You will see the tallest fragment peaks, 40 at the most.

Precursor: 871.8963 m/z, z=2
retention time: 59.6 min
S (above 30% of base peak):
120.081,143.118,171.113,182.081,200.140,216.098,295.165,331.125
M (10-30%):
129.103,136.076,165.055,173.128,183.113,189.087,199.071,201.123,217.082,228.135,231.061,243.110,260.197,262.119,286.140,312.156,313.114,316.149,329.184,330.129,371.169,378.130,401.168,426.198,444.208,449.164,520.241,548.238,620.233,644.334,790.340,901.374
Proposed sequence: AVDDFNQQSLDTNLY, 0.99
Mods: none
Chemical formula: C75H111N19O29
Monoisotopic mass: 1741.7795 Da
Precursor mass error: -0.8 ppm
Intensity explained: 87%
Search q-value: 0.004
Assigned peaks: imm. F at 120.081 | imm. Y at 136.076 | a2 at 143.118 | b2 at 171.113 | int. SL-CO at 173.128 | y1 at 182.081 | int. SL-H2O at 183.113 | int. DT-CO at 189.087 | int. DT-H2O at 199.071 | int. NL-CO at 200.140 | int. SL at 201.123 | int. QS at 216.098 | int. DT at 217.082 | int. NL at 228.135 | int. DD at 231.061 | int. NQ at 243.110 | int. FN at 262.119 | b3 at 286.140 | y2 at 295.165 | int. DTN-H2O at 313.114 | int. SLD at 316.149 | int. QSL at 329.184 | int. VDD at 330.129 | int. DTN at 331.125 | int. NQQ at 371.169 | int. DDF at 378.130 | b4 at 401.168 | int. QSLD at 444.208 | a5 at 520.241 | b5 at 548.238 | b7 at 790.340 | b8-NH3 at 901.374

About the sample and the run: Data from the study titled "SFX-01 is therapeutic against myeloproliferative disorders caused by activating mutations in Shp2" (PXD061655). Sampled organism(s): Mus musculus. CD11b+ bone marrow cells lysed in 8 M urea with phosphatase inhibitors; 110 µg protein trypsin-digested; desalting and TiO2 phosphopeptide enrichment on AssayMAP Bravo; nanoLC (60 min gradient) on Q Exactive Plus, data-dependent top15. Sample details: material: CD11b+ myeloid bone marrow cells; genotype: Ptpn11 D61G heterozygous; time: 2 h; medium: serum-free medium; extract: TiO2-enriched phosphopeptides. enzyme=trypsin.